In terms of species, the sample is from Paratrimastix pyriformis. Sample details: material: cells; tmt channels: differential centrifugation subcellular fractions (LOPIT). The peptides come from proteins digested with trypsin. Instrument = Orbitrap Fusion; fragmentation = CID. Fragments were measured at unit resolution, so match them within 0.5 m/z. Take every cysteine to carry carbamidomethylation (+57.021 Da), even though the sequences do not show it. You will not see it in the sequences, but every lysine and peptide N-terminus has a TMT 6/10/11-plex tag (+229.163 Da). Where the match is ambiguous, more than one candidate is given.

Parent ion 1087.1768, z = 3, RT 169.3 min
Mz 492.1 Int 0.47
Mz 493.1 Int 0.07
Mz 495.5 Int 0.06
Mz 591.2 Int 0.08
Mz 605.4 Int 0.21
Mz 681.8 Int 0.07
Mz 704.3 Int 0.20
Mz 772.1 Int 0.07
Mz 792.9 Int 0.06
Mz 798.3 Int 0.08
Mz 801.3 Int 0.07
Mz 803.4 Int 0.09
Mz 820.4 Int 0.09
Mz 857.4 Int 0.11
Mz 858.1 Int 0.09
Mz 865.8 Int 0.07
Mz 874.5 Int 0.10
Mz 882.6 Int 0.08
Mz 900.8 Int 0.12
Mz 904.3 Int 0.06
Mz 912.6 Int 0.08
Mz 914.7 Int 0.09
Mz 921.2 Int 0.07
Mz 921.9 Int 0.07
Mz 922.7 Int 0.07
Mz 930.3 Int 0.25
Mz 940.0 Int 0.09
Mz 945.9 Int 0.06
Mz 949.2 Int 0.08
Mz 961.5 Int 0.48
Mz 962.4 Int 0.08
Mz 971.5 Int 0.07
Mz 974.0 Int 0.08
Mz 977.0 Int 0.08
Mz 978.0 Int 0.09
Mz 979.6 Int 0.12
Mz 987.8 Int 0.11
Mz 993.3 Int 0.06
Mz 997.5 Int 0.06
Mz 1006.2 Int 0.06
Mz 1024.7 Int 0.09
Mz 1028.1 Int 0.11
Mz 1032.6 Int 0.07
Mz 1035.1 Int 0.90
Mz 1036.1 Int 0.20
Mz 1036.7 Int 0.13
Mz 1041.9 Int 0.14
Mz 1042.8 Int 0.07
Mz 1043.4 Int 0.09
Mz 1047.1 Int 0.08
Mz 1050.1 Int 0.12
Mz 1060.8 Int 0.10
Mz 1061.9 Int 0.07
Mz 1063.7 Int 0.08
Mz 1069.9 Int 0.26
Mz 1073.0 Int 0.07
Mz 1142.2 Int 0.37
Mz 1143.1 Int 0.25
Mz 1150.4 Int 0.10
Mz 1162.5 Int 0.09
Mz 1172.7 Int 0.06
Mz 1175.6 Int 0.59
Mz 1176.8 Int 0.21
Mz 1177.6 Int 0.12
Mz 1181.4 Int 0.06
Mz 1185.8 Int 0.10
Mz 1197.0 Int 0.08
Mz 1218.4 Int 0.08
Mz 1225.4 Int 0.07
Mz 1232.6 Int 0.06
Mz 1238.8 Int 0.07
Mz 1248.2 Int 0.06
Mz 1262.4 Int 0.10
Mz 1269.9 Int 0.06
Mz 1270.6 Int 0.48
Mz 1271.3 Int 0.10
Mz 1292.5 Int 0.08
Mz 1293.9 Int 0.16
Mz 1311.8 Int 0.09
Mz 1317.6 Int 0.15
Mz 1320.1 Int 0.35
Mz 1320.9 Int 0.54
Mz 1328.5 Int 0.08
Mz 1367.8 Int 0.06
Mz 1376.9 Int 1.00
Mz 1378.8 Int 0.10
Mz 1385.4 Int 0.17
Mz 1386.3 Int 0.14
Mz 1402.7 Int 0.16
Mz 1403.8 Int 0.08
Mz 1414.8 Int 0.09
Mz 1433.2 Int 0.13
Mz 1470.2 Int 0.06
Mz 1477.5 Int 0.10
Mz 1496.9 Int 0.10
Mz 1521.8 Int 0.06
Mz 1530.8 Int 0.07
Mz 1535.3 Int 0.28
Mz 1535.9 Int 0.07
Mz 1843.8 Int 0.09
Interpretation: MTEDM(+15.99)NDDGFSQIQNIDVSAVVIDAMR
Chance of being right: 65%
Close rivals: M(+15.99)TEDMNDDGFSQIQNIDVSAVVIDAMR, 35%
Too few site-determining ions to place the modification firmly.
Taxon: Paratrimastix pyriformis
Ion assignments under the best match: [(492.1, "y4"), (605.4, "y5"), (704.3, "y6"), (803.4, "y7"), (874.5, "y8"), (961.5, "y9"), (1175.6, "y11"), (1402.7, "y13"), (1530.8, "y14"), (930.3, "y17++"), (591.2, "b3"), (857.4, "y8-NH3"), (1270.6, "y12-H2O"), (1433.2, "b24-H2O++"), (493.1, "y4 isotope"), (962.4, "y9 isotope"), (1176.8, "y11 isotope"), (1403.8, "y13 isotope")]